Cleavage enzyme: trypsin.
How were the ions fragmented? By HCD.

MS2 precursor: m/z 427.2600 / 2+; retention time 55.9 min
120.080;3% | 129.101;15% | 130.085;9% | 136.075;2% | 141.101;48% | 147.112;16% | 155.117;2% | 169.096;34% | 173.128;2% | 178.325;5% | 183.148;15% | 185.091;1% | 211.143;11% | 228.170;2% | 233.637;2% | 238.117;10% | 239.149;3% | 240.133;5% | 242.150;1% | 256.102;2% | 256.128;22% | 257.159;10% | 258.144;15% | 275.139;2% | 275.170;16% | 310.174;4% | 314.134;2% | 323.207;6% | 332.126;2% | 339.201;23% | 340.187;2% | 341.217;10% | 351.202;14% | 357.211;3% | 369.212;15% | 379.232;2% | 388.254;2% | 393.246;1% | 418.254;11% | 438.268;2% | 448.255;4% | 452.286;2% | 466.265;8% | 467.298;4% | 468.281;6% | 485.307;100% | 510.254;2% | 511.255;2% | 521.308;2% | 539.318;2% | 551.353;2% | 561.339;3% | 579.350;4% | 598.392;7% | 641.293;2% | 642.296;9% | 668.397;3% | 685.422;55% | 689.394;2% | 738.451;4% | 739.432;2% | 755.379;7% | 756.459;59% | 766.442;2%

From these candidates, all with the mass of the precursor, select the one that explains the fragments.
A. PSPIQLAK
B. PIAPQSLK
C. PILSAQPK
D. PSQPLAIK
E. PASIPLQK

E
In terms of matched b and y ions, the counts are 3 for A, 4 for B, 3 for C, 3 for D and 12 for E.

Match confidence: 99%
Peak annotations: 129.101 (y1-H2O); 130.085 (y1-NH3); 141.101 (a2); 147.112 (y1); 169.096 (b2); 183.148 (internal IP-CO); 211.143 (internal IP); 238.117 (b3-H2O); 242.150 (internal LQ); 256.128 (b3); 257.159 (y2-H2O); 258.144 (y2-NH3); 275.170 (y2); 339.201 (internal PLQ); 341.217 (a4); 351.202 (b4-H2O); 369.212 (b4); 388.254 (y3); 418.254 (prec-H2O^2); 438.268 (a5); 448.255 (b5-H2O); 452.286 (internal IPLQ); 466.265 (b5); 467.298 (y4-H2O); 468.281 (y4-NH3); 485.307 (y4); 551.353 (a6); 561.339 (b6-H2O); 579.350 (b6); 598.392 (y5); 668.397 (y6-NH3); 685.422 (y6); 689.394 (b7-H2O); 738.451 (y7-H2O); 739.432 (y7-NH3); 756.459 (y7)